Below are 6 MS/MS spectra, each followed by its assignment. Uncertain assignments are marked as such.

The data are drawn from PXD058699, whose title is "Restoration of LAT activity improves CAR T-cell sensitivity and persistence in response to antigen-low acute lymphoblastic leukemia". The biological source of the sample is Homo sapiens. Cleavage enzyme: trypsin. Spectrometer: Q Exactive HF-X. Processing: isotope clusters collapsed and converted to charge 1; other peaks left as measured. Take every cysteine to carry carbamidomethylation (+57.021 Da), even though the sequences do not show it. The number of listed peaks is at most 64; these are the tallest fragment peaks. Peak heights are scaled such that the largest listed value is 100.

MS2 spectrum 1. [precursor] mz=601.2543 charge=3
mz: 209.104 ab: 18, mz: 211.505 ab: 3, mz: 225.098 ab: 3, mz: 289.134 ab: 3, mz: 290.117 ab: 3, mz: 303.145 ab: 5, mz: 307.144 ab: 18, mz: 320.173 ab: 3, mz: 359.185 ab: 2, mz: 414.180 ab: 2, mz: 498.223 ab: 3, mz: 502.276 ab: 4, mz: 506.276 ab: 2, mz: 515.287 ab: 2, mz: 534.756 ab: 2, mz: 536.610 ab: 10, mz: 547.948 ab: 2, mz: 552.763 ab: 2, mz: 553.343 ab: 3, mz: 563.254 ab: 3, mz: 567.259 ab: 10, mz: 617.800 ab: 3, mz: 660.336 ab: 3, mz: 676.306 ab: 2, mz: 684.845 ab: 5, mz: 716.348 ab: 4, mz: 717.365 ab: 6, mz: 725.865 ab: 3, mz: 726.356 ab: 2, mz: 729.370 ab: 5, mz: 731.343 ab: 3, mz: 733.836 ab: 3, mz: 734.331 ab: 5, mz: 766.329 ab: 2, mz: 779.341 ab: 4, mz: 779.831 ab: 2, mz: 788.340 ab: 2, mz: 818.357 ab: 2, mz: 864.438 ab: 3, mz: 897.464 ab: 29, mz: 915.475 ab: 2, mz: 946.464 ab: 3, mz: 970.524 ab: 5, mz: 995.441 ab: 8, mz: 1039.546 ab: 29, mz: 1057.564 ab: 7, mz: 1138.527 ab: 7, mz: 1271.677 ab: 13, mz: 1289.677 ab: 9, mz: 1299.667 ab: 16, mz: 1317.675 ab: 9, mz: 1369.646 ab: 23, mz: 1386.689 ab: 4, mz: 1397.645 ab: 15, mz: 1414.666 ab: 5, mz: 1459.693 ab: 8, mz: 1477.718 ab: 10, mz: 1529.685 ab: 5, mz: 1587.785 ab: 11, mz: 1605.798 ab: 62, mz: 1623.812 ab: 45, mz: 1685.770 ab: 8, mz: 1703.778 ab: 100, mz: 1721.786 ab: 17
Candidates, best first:
1. YRLS(+79.97)SAGPRS(+79.97)PYCK (more likely than not)
2. YRLSS(+79.97)AGPRS(+79.97)PYCK (less likely)
These differ only in where the modification sits.
Protein: ATPase family AAA domain-containing protein 2 (ATAD2, Q6PL18)
Peak annotations (best match): y2 +CK (307.144), y4 +PY (567.259), b2 +YR (320.173), b9++ (534.756), y2-H2O (289.134), y2-NH3 (290.117), y8-H3PO4 (946.464), y10-H3PO4++ (552.763), b2-NH3 (303.145), b4-H3PO4 (502.276), b6-H3PO4 (660.336), b7-H3PO4 (717.365), b7-H3PO4++ (359.185), b9-H3PO4 (970.524), b11-H3PO4++ (617.800), b12-H3PO4 (1397.645), b13-H3PO4++ (779.341)

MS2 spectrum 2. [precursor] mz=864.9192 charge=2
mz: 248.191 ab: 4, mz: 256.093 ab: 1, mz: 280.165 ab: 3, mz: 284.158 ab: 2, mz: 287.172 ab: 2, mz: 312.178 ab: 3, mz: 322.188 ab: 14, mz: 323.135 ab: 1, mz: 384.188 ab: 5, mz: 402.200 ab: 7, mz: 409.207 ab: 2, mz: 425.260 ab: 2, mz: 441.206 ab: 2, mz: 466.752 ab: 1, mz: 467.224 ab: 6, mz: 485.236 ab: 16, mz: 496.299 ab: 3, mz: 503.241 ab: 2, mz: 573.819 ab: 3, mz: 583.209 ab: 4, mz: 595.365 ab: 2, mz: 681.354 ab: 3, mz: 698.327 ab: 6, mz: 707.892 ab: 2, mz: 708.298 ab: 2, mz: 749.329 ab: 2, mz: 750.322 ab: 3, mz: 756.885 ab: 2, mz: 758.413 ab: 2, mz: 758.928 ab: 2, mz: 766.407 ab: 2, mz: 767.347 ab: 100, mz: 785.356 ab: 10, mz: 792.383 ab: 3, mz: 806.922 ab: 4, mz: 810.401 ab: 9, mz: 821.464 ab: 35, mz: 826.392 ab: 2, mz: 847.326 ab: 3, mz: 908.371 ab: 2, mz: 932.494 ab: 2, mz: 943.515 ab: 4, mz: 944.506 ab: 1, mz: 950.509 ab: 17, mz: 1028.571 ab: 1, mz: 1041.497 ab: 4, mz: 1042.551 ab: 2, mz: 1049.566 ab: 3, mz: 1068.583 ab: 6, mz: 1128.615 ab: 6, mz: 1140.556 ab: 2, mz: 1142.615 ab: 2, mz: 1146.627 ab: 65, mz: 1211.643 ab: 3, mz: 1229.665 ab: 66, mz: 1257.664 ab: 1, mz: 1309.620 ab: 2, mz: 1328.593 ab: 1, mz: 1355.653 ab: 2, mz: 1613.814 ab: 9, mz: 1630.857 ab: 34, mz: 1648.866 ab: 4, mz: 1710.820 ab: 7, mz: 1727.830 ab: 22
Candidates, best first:
1. DTGKT(+79.97)PVEPEVAIHR (almost certain)
Modified residues: phosphorylation on T5; Calculated monoisotopic mass: 1727.8244 Da; Precursor error: -0.3 ppm; Matched intensity: 53%; Protein: Small ribosomal subunit protein uS10 (RPS20, P60866)
Peak annotations: y2 +HR (312.178), y3 +I (425.260), y4 +A (496.299), y5 +V (595.365), y7 +PE (821.464), y8 +E (950.509), y9 +V (1049.566), y10 +P (1146.627), y10++ (573.819), y13++ +GKT(+79.97) (756.885), y14 +T (1613.814), b4 (402.200), b5 +T(+79.97) (583.209), b8 +PVE (908.371), y8-H2O (932.494), y8-H2O++ (466.752), y10-H2O (1128.615), y11-H3PO4 (1229.665), y11-H2O (1309.620), y13-H3PO4++ (707.892), y14-H3PO4++ (758.413), b3-H2O (256.093), b4-H2O (384.188), b5-H3PO4 (485.236), b7-H3PO4 (681.354), b8-H3PO4 (810.401), TGK internal (287.172), AIH internal (322.188)

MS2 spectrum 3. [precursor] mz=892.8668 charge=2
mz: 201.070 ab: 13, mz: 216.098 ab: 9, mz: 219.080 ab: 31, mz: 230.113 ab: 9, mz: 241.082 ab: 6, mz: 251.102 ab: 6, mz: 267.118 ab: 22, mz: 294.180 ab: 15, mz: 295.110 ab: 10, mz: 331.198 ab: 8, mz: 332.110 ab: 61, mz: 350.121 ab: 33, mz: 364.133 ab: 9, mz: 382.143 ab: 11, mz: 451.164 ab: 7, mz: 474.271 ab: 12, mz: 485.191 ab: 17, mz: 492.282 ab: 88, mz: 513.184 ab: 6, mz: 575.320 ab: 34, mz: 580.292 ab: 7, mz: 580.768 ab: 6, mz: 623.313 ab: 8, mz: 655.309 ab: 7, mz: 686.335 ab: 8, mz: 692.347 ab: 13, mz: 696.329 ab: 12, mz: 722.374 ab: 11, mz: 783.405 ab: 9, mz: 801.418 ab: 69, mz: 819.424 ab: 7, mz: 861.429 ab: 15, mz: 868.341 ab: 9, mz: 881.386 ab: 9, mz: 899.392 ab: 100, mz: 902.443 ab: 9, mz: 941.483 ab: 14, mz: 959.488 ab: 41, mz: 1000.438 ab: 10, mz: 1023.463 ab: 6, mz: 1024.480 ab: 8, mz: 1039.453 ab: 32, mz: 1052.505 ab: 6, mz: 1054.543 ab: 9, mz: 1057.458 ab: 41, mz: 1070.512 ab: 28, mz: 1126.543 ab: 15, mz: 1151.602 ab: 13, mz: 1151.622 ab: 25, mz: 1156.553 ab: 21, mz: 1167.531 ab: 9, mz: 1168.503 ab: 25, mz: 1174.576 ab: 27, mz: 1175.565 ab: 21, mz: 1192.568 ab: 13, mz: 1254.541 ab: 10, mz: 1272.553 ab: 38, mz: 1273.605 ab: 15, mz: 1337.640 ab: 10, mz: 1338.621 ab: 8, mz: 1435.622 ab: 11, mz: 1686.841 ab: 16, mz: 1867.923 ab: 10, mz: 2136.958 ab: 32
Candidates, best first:
1. MSMYSQGTPET(+79.97)PTFK (almost certain)
Modified residues: phosphorylation on T11; Calculated monoisotopic mass: 1783.7198 Da; Precursor error: -0.4 ppm; Matched intensity: 67%; Protein: Rho family-interacting cell polarization regulator 2 (RIPOR2, Q9Y4F9)
Peak annotations: y2 +FK (294.180), y4 +PT (492.282), y7 +PET(+79.97) (899.392), y8 +T (1000.438), y9 +G (1057.458), y11 +SQ (1272.553), y12 +Y (1435.622), b2 +MS (219.080), b3 +M (350.121), b4 +Y (513.184), y4-H2O (474.271), y5-H3PO4 (575.320), y7-H3PO4 (801.418), y7-H2O (881.386), y9-H3PO4 (959.488), y9-H2O (1039.453), y10-NH3 (1168.503), y11-H3PO4 (1174.576), y11-H2O (1254.541), y12-H3PO4 (1337.640), b2-H2O (201.070), b3-H2O (332.110), b8-H2O (868.341), a4 (485.191), SQ internal (216.098), YS internal (251.102), MY-CO internal (267.118), MY internal (295.110), SMY-H2O internal (364.133), SMY internal (382.143)

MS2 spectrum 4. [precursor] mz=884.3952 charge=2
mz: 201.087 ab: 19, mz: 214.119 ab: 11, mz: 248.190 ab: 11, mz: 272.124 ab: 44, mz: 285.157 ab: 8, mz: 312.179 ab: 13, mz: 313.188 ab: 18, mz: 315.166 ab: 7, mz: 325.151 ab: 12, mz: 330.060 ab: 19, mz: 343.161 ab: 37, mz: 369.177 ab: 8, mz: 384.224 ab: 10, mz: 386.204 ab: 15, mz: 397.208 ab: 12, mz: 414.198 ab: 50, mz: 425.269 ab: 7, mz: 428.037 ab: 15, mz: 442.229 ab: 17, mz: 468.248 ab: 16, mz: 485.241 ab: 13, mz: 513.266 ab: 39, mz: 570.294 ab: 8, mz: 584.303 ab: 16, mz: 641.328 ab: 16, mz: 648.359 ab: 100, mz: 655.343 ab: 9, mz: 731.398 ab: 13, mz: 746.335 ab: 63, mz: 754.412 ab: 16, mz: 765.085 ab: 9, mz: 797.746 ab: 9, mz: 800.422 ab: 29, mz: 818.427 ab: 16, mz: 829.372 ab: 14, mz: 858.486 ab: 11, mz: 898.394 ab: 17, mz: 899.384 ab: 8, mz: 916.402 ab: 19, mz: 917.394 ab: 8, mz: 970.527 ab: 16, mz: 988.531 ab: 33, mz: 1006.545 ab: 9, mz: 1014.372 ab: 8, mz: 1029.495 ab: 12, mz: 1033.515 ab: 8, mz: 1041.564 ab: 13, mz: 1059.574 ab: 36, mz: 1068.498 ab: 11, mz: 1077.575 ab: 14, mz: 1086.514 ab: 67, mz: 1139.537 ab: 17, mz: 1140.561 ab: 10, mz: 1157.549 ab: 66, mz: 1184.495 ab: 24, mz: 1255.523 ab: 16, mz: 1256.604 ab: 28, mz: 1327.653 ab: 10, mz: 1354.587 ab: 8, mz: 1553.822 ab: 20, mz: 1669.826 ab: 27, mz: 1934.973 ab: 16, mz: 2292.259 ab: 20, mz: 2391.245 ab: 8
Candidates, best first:
1. AEAAAVAGLST(+79.97)PGS(+79.97)LHR (almost certain)
Modified residues: phosphorylation on T11 and phosphorylation on S14; Calculated monoisotopic mass: 1766.7754 Da; Precursor error: +0.3 ppm; Matched intensity: 59%; Protein: Arf-GAP with GTPase, ANK repeat and PH domain-containing protein 2 (AGAP2, Q99490)
Peak annotations: y2 +HR (312.179), y3 +L (425.269), y6 +PGS(+79.97) (746.335), y8 +ST(+79.97) (1014.372), y10 +GL (1184.495), y11 +A (1255.523), y12 +V (1354.587), b2 +AE (201.087), b3 +A (272.124), b4 +A (343.161), b5 +A (414.198), b6 +V (513.266), b7 +A (584.303), b8 +G (641.328), b9 +L (754.412), y6-H3PO4 (648.359), y7-H3PO4 (829.372), y8-H3PO4 (916.402), y9-H3PO4 (1029.495), y10-H3PO4 (1086.514), y11-H3PO4 (1157.549), y12-H3PO4 (1256.604), y13-H3PO4 (1327.653), b4-H2O (325.151), a4 (315.166), a5 (386.204), AAA internal (214.119), AAAV internal (313.188)

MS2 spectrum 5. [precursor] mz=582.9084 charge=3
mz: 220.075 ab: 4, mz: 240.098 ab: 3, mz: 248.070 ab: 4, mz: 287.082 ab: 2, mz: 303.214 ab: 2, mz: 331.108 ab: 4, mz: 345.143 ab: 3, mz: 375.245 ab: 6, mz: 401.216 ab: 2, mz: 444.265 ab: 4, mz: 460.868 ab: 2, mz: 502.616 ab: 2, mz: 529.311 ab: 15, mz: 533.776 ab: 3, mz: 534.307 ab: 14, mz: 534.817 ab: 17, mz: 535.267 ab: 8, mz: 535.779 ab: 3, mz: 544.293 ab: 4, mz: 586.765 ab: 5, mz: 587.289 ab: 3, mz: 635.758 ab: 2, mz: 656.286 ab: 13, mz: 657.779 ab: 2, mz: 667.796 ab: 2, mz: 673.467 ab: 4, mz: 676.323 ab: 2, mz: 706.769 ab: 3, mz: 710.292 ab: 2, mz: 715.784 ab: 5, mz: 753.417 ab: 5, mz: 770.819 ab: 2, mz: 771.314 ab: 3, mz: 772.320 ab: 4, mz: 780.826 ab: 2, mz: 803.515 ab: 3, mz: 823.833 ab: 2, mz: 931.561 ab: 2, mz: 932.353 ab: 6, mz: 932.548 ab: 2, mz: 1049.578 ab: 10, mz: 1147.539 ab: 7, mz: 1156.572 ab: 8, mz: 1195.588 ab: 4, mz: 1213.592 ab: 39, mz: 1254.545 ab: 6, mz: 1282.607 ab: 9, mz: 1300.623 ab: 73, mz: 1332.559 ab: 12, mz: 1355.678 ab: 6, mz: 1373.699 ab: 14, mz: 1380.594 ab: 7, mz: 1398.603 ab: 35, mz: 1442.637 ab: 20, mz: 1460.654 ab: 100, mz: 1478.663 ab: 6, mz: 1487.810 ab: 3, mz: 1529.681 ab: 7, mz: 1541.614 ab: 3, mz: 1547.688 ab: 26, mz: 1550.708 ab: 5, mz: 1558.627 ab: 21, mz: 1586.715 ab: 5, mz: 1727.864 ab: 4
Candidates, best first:
1. TSCSGSGERES(+79.97)PERK (highly likely)
Modified residues: phosphorylation on S11; Calculated monoisotopic mass: 1745.7040 Da; Precursor error: -0.4 ppm; Matched intensity: 62%; Protein: tRNA endonuclease ANKZF1 (ANKZF1, Q9H8Y5)
Peak annotations: y2 +RK (303.214), y4 +PE (529.311), y10 (1254.545), y11++ +G (656.286), y12 +S (1398.603), y13 +C (1558.627), y9-H3PO4++ (535.267), y10-H3PO4 (1156.572), y11-H3PO4 (1213.592), y12-H3PO4 (1300.623), y12-H2O (1380.594), y13-H3PO4 (1460.654), y13-NH3 (1541.614), y13-H2O++ (770.819), y13-NH3++ (771.314), y14-H3PO4 (1547.688), b3-H2O (331.108), SC-CO internal (220.075), SC internal (248.070)

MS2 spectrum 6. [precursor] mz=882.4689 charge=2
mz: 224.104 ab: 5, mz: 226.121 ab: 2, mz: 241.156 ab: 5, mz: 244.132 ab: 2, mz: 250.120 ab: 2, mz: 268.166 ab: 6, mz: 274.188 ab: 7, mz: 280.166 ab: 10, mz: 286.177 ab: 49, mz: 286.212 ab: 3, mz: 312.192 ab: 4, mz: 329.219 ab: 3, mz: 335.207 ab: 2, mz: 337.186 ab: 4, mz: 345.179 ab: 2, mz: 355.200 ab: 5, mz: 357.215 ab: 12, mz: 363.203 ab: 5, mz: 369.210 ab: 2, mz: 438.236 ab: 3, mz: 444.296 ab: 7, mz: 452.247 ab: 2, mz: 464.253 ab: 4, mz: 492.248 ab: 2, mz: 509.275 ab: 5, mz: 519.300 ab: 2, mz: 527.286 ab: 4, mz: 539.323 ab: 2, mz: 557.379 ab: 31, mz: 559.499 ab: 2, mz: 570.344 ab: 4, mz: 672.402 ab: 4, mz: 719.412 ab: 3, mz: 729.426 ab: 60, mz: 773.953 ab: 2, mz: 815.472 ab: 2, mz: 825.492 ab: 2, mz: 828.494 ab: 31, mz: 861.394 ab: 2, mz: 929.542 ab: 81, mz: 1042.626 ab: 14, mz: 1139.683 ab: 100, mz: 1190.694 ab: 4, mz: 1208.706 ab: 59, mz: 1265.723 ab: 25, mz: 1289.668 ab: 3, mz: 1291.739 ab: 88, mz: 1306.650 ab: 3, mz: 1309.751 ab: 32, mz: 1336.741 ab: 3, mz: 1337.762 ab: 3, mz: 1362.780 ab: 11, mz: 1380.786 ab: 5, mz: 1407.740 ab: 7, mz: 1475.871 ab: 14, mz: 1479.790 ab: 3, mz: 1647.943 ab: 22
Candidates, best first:
1. TALATS(+79.97)PITVGDLGIVR (almost certain)
Modified residues: phosphorylation on S6; Calculated monoisotopic mass: 1762.9230 Da; Precursor error: +0.1 ppm; Matched intensity: 67%; Protein: Probable splicing factor YJU2B (YJU2B, P13994)
Peak annotations: y2 +VR (274.188), y4 +GI (444.296), y5 +L (557.379), y6 +D (672.402), y7 +G (729.426), y8 +V (828.494), y9 +T (929.542), y10 +I (1042.626), y11 +P (1139.683), y11++ (570.344), y13 +TS(+79.97) (1407.740), b3 +TAL (286.177), b4 +A (357.215), y12-H3PO4 (1208.706), y12-NH3 (1289.668), y13-H3PO4 (1309.751), y14-H3PO4 (1380.786), b3-H2O (268.166), b6-H3PO4 (527.286), a4 (329.219), PIT internal (312.192)